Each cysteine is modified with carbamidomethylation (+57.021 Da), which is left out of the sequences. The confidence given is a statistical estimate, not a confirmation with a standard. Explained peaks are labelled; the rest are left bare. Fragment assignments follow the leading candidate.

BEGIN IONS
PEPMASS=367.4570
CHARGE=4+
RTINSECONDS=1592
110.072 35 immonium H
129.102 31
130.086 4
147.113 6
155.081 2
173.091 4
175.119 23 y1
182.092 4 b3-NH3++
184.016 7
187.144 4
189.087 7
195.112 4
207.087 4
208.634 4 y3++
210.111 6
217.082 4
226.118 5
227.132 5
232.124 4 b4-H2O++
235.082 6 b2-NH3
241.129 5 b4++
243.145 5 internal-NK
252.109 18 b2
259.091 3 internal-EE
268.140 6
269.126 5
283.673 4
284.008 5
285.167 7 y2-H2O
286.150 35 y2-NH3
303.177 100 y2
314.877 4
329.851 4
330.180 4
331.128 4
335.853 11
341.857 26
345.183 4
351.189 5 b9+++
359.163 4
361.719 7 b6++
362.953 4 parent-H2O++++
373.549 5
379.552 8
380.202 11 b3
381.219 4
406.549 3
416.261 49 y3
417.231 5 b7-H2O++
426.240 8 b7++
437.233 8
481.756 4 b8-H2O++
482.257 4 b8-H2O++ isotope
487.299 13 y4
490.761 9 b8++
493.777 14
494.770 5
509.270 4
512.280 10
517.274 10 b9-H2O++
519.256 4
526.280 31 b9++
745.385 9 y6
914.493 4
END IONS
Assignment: HNKTLKEEALQR
Est. probability: 99%
Chemical formula: C62H107N21O20
Monoisotopic mass: 1465.8001 Da
Protein: Beta-taxilin (TXLNB, Q8N3L3)
Position in protein: 224-235
Species: Homo sapiens
Measured neutral mass: 1465.799 Da

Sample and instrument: Source organism: Homo sapiens. Digestion of the proteins employed trypsin. Method used for fragmentation: HCD.